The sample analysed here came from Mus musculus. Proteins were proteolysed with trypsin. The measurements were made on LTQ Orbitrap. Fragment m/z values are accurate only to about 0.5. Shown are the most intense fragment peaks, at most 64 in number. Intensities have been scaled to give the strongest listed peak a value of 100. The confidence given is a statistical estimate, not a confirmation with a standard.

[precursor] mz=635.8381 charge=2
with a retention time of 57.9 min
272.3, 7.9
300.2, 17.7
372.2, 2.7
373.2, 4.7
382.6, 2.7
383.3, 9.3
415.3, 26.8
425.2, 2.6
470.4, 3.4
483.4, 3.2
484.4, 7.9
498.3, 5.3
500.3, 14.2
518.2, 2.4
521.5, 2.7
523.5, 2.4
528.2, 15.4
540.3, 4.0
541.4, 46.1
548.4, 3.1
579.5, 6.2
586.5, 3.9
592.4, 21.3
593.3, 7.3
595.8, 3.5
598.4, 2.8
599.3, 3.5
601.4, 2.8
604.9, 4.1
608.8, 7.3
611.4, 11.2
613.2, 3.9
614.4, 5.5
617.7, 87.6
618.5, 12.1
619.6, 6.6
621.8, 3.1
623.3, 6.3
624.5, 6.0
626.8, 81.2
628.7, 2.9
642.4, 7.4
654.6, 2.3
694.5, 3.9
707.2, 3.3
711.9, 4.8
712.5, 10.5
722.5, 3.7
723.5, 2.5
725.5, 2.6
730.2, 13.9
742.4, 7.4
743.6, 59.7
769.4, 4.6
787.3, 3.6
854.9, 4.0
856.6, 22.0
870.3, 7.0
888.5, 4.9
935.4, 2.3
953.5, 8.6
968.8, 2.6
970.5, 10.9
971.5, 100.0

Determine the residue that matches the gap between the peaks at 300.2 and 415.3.
The difference is 115.1, which corresponds to aspartate (D), residue mass 115.0.

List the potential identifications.
LWDLTTGTTTR[+6.0201] 99%

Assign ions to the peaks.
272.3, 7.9 a2
300.2, 17.7 b2
372.2, 2.7 unknown
373.2, 4.7 unknown
382.6, 2.7 unknown
383.3, 9.3 y3
415.3, 26.8 b3
425.2, 2.6 unknown
470.4, 3.4 unknown
483.4, 3.2 unknown
484.4, 7.9 y4
498.3, 5.3 unknown
500.3, 14.2 a4
518.2, 2.4 unknown
521.5, 2.7 unknown
523.5, 2.4 y5-H2O
528.2, 15.4 b4
540.3, 4.0 unknown
541.4, 46.1 y5
548.4, 3.1 unknown
579.5, 6.2 unknown
586.5, 3.9 unknown
592.4, 21.3 unknown
593.3, 7.3 unknown
595.8, 3.5 unknown
598.4, 2.8 unknown
599.3, 3.5 unknown
601.4, 2.8 a5
604.9, 4.1 unknown
608.8, 7.3 unknown
611.4, 11.2 b5-H2O
613.2, 3.9 unknown
614.4, 5.5 unknown
617.7, 87.6 unknown
618.5, 12.1 unknown
619.6, 6.6 unknown
621.8, 3.1 unknown
623.3, 6.3 unknown
624.5, 6.0 unknown
626.8, 81.2 p-H2O^2+
628.7, 2.9 unknown
642.4, 7.4 y6
654.6, 2.3 unknown
694.5, 3.9 unknown
707.2, 3.3 unknown
711.9, 4.8 unknown
712.5, 10.5 b6-H2O
722.5, 3.7 unknown
723.5, 2.5 unknown
725.5, 2.6 y7-H2O
730.2, 13.9 unknown
742.4, 7.4 unknown
743.6, 59.7 y7
769.4, 4.6 b7-H2O
787.3, 3.6 unknown
854.9, 4.0 unknown
856.6, 22.0 y8
870.3, 7.0 unknown
888.5, 4.9 b8
935.4, 2.3 unknown
953.5, 8.6 y9-H2O
968.8, 2.6 unknown
970.5, 10.9 unknown
971.5, 100.0 y9

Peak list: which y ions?
y3, y4, y5, y6, y7, y8 and y9.

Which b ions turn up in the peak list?
b2, b3, b4 and b8.

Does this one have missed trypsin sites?
Count: 0.

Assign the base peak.
Peak m/z 971.5 -> y9: the last 9 residues (DLTTGTTTR), charge 1+.